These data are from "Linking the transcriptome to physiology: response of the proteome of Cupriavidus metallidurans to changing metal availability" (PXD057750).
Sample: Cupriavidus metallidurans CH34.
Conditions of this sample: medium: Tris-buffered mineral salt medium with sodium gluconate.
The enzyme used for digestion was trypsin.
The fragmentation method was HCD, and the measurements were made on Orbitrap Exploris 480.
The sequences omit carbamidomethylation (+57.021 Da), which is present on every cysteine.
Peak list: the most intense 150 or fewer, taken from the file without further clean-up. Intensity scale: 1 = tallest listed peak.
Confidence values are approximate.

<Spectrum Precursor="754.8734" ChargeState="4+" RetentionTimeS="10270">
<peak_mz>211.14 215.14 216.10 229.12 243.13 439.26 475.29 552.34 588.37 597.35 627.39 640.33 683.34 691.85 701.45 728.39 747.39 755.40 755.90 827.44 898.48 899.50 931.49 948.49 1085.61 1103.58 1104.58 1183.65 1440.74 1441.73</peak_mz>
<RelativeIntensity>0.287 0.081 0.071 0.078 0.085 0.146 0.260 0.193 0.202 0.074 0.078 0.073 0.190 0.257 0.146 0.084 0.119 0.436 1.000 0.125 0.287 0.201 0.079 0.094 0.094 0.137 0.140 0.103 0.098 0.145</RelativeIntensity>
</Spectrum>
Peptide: QLTLLEEALEDAEEDDVDSEALLSQIK - 0.60; or other - 0.40
Ions assigned: {"475.29": "y(4)", "588.37": "y(5)", "701.45": "y(6)", "1103.58": "y(10)", "827.44": "b(7)", "898.48": "b(8)", "439.26": "b(4)-NH3", "552.34": "b(5)-NH3", "1104.58": "y(10) isotope"}